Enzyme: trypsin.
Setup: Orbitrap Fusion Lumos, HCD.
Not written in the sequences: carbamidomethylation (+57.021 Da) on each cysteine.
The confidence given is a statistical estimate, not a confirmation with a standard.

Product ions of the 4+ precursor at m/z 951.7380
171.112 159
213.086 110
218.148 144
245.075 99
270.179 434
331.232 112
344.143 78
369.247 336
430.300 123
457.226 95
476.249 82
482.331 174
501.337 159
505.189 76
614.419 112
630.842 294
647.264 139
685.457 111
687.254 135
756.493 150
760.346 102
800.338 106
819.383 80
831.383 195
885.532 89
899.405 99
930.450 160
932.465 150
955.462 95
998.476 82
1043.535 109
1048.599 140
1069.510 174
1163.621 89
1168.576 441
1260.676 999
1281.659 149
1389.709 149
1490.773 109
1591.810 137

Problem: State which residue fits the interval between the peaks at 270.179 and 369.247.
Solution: Delta = 99.068; match: valine (V) (residue mass 99.068).

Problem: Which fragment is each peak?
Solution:
218.15 y2
331.23 y3
430.30 y4
501.34 y5
614.42 y6
685.46 y7
756.49 y8
885.53 y9
1048.60 y10
1163.62 y11
1260.68 y12
630.84 y12^2+
1389.71 y13
1490.77 y14
1591.81 y15
171.11 b2
270.18 b3
369.25 b4
482.33 b5
955.46 b9
1069.51 b10
1168.58 b11
1281.66 b12
213.09 internal PD
245.08 internal DE
344.14 internal VDE
457.23 internal VIDE
476.25 internal IFSQ
505.19 internal EPDY
647.26 internal PDYEAA

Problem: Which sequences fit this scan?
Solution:
#1 AVVVIDENDNVIFSQLVDEITTEPDYEAALAVLKA (99%)

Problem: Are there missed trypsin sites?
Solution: 1 missed, following K34.

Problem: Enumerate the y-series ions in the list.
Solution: y2, y3, y4, y5, y6, y7, y8, y9, y10, y11, y12, y13, y14 and y15.